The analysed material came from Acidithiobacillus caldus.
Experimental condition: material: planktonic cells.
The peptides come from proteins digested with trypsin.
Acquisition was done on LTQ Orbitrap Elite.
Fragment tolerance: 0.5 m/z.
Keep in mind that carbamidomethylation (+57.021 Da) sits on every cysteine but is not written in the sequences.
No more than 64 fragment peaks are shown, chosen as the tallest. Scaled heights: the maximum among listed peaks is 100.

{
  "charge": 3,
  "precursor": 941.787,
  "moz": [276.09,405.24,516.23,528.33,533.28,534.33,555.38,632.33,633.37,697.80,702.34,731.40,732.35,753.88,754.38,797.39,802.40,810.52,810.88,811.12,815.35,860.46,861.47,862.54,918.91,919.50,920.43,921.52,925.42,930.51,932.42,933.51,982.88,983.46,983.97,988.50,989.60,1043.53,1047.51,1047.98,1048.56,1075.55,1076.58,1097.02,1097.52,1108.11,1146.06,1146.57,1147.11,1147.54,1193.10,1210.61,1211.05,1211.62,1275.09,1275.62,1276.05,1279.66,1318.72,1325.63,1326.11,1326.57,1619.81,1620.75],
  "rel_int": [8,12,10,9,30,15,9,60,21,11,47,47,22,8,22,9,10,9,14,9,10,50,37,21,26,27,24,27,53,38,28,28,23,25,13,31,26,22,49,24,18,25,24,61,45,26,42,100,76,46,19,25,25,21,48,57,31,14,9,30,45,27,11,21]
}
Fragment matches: 276.09 y2 | 405.24 y3 | 533.28 y4 | 632.33 y5 | 731.40 y6 | 860.46 y7 | 988.50 y9 | 1075.55 y10 | 697.80 b11^2+ | 753.88 b12^2+ | 1619.81 b13 | 810.88 b13^2+ | 918.91 b15^2+ | 982.88 b17^2+ | 1146.06 b20^2+ | 1275.09 b22^2+ | 516.23 y4-NH3 | 633.37 y5 isotope | 732.35 y6 isotope
What it could be:
- AIEYEMERQQDLLESGAEVVQETR (very high, 99%)
Mods: none; Share of listed intensity explained: 28%; Bond coverage: 11 of 23; Species: Acidithiobacillus caldus; Precursor neutral mass: 2822.339 Da; Residues the ladder does not order: A1-D11, G16-A17, T23-R24